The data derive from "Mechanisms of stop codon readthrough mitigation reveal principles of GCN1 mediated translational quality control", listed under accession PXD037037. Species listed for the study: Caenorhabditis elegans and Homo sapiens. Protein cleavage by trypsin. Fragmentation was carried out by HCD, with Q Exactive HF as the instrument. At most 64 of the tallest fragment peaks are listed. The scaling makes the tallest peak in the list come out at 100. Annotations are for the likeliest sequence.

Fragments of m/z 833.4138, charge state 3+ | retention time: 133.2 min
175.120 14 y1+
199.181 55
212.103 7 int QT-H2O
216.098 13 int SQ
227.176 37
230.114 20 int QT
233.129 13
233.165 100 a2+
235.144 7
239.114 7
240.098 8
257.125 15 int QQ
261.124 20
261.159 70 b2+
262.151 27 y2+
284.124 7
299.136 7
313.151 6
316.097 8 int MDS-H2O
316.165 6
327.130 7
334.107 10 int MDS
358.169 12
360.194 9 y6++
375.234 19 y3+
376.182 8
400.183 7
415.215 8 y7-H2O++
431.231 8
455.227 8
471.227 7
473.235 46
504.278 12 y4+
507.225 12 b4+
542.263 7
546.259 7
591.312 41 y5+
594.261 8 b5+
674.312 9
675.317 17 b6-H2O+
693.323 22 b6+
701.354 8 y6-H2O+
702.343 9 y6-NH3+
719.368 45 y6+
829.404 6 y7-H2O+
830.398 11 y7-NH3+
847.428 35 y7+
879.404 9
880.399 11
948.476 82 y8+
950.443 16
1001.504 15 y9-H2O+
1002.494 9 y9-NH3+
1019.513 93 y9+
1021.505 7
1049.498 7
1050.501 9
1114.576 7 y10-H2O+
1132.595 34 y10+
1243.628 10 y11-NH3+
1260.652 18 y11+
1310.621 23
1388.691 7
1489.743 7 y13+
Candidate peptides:
1) FIMDSVSQTTQQLATQQSEISR | 99%
Modified residues: none
Chemical formula: C104H172N30O39S
Monoisotopic mass: 2497.2119 Da
Precursor error: +3.1 ppm
Intensity explained: 68%
Bonds covered: 16 of 21
Protein's organism: Caenorhabditis elegans
Observed mass: 2497.220 Da